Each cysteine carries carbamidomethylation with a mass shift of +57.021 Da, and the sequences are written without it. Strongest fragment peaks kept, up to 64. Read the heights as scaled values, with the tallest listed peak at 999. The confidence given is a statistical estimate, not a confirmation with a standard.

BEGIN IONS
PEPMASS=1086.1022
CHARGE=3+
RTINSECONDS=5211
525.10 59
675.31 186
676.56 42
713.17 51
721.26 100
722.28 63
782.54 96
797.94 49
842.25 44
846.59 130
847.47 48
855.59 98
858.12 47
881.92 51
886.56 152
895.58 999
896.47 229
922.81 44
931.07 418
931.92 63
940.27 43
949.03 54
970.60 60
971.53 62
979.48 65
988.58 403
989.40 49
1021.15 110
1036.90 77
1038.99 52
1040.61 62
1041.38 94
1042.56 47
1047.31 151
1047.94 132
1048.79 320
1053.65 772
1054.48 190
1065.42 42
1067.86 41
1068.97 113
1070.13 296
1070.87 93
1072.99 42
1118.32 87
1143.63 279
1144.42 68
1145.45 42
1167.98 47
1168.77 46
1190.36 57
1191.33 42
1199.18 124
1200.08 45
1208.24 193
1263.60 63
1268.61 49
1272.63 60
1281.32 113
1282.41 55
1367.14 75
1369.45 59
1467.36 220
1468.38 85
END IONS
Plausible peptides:
1. [Acetyl]-ASES[Phospho]DTEEFYDAPEDVHLGTGYPVGS[Phospho]PGK, 0.45
2. [Acetyl]-AS[Phospho]ESDTEEFYDAPEDVHLGTGYPVGS[Phospho]PGK, 0.35
3. [Acetyl]-ASESDT[Phospho]EEFYDAPEDVHLGTGYPVGS[Phospho]PGK, 0.05
Protein: WD repeat-containing protein 44 (Wdr44, Q6NVE8); Location: 2-30
Peak assignments (best match): 525.10: y5, 721.26: y7 +PV, 675.31: y13^2, 782.54: y15^2 +DV, 895.58: y17^2 +PE, 931.07: y18^2 +A, 988.58: y19^2 +D, 1070.13: y20^2 +Y, 1143.63: y21^2 +F, 1208.24: y22^2 +E, 1272.63: y23^2 +E, 1048.79: y28^3, 713.17: b6, 842.25: b7 +E, 1118.32: b9 +EF, 1281.32: b10 +Y, 1467.36: b12 +DA, 797.94: y16-98^2, 886.56: y17-18^2, 881.92: y18-98^2, 1021.15: y20-98^2, 1199.18: y22-18^2, 1369.45: b12-98, 855.59: b15-98^2, 846.59: y17-98^2 or y16^2, 1053.65: precursor-98^3, 1282.41: b10+i, 1468.38: b12+i

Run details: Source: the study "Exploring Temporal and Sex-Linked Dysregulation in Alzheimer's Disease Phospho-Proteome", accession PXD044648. The sample under study is from Mus musculus. Experimental condition: material: hippocampus; time: 9 months of age; extract: TiO2-enriched phosphopeptides. The digestion used trypsin. Instrument: LTQ Orbitrap Elite; fragmentation: CID. MS2 resolution: low (0.5 m/z tolerance).